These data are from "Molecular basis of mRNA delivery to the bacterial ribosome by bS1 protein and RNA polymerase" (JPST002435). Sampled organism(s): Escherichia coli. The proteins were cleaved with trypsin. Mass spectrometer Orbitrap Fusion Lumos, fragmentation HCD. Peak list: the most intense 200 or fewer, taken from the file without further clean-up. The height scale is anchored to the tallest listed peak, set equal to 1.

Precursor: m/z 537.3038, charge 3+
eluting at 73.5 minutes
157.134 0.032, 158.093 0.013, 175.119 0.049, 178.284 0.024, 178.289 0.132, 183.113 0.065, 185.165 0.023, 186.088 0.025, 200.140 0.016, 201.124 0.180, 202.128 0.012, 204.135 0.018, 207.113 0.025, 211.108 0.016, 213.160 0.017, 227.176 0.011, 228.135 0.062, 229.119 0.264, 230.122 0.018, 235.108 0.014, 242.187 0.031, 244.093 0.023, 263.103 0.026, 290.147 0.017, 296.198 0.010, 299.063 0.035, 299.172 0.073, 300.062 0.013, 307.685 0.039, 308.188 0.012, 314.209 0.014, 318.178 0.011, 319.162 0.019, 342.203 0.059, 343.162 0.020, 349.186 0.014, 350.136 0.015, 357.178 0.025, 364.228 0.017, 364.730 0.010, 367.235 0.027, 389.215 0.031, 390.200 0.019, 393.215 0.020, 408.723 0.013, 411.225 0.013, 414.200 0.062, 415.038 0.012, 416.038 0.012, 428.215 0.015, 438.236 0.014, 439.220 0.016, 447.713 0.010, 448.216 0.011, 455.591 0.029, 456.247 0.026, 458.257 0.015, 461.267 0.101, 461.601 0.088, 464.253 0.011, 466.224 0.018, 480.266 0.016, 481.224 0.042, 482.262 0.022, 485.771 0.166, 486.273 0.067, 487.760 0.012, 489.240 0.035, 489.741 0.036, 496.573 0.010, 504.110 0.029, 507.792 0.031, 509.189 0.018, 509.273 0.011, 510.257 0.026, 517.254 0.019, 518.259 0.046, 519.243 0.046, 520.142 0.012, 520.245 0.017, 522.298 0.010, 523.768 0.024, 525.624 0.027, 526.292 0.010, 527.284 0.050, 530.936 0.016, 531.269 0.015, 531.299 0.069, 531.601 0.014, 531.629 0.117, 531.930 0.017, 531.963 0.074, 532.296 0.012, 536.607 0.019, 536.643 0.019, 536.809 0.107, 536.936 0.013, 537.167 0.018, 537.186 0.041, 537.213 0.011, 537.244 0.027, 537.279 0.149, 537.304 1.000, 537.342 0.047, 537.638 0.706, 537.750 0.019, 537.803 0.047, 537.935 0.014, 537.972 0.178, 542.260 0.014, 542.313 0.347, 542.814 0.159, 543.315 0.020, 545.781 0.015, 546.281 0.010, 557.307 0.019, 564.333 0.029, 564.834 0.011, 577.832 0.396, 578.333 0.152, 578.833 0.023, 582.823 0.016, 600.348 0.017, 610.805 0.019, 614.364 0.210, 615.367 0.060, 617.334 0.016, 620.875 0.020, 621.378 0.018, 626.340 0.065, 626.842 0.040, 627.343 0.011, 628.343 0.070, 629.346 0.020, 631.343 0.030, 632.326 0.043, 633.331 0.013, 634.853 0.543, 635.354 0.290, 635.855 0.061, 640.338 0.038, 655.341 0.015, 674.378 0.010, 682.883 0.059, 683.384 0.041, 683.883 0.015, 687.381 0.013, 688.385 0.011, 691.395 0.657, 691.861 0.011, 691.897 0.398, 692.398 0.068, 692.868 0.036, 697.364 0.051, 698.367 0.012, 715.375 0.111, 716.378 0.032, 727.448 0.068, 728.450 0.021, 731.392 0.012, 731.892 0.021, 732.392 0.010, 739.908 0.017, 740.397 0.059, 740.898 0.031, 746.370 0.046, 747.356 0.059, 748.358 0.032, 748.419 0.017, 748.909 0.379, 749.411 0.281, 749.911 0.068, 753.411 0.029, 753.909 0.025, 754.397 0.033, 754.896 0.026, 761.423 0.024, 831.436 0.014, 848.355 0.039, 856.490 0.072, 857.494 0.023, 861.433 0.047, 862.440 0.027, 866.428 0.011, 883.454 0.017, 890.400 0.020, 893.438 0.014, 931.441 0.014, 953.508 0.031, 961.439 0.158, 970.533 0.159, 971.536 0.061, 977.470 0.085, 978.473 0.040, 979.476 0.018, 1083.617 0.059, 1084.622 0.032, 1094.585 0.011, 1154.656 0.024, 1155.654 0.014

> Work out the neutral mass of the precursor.
1608.890 Da, i.e. (m/z − 1.00728) × 3.

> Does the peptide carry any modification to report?
No modifications to list.

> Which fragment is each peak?
158.093: y1-NH3+, 175.119: y1+, 186.088: int NA, 200.140: int LN-CO, 201.124: a2+, 202.128: a2+ iso1, 211.108: b2-H2O+, 228.135: int LN, 229.119: b2+, 230.122: b2+ iso1, 244.093: int NE, 290.147: y2+, 299.172: y5-NH3++, 307.685: y5++, 308.188: y5++ iso1, 314.209: a3+, 342.203: b3+, 343.162: int DLN, 357.178: int LNE, 364.228: y6++, 364.730: y6++ iso1, 389.215: y3+, 414.200: int DLNA, 428.215: int ALNE, 438.236: b4-H2O+, 439.220: b4-NH3+, 456.247: b4+, 461.267: y12+++, 461.601: y12+++ iso1, 485.771: y8++, 486.273: y8++ iso1, 509.273: b5-H2O+, 510.257: b5-NH3+, 527.284: b5+, 531.299: precursor-H2O+++, 531.629: precursor-NH3+++, 531.963: precursor-NH3+++ iso1, 532.296: precursor-NH3+++ iso2, 537.304: precursor+++, 537.638: precursor+++ iso1, 542.313: y9++, 542.814: y9++ iso1, 543.315: y9++ iso2, 577.832: y10++, 578.333: y10++ iso1, 578.833: y10++ iso2, 614.364: y5+, 615.367: y5+ iso1, 626.340: y11-NH3++, 626.842: y11-NH3++ iso1, 627.343: y11-NH3++ iso2, 634.853: y11++, 635.354: y11++ iso1, 635.855: y11++ iso2, 682.883: y12-NH3++, 683.384: y12-NH3++ iso1, 683.883: y12-NH3++ iso2, 691.395: y12++, 691.897: y12++ iso1, 692.398: y12++ iso2, 727.448: y6+, 728.450: y6+ iso1, 739.908: y13-H2O++, 740.397: y13-NH3++, 740.898: y13-NH3++ iso1, 748.909: y13++, 749.411: y13++ iso1, 749.911: y13++ iso2, 856.490: y7+, 857.494: y7+ iso1, 866.428: b8-NH3+, 883.454: b8+, 953.508: y8-NH3+, 970.533: y8+, 971.536: y8+ iso1, 1083.617: y9+, 1084.622: y9+ iso1, 1154.656: y10+, 1155.654: y10+ iso1

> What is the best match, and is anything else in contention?
LDLNALNELPKVDR, almost certain, 99%